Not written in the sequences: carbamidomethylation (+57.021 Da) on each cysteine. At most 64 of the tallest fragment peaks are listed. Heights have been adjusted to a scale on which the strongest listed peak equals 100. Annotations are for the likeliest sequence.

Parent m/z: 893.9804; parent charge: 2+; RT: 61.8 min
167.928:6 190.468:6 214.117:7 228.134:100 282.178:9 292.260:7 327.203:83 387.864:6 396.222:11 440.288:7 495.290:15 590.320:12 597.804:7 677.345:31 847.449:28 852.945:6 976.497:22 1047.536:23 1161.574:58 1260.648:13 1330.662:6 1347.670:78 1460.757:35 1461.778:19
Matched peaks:
590.320 y5
677.345 y6
847.449 y8
976.497 y9
1047.536 y10
1161.574 y11
1260.648 y12
1347.670 y13
1460.757 y14
228.134 b2
327.203 b3
440.288 b4
1330.662 y13-NH3
214.117 NV internal
Rank 1: LNVISVNAEGISSDLQK (99%)
Molecular formula: C76H131N21O28
Theoretical neutral mass: 1785.9472 Da
Bond coverage: 10 of 16
Protein match: DNA, SC103 (AO090103000376, Q2TY64)
Protein positions: 314-330
Organism: Aspergillus oryzae
Measured neutral mass: 1785.946 Da
Residues whose order the peaks leave open: L1-N2, G10-I11, S13-K17

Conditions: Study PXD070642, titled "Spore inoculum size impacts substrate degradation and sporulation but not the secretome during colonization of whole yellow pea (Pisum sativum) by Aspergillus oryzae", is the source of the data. The study's record names Lathyrus oleraceus and Aspergillus oryzae RIB40. The sample: material: aqueous extract of colonized pea; time: 7 days; medium: whole yellow pea (solid-state fermentation). Digest: trypsin. The data come from Orbitrap Exploris 480.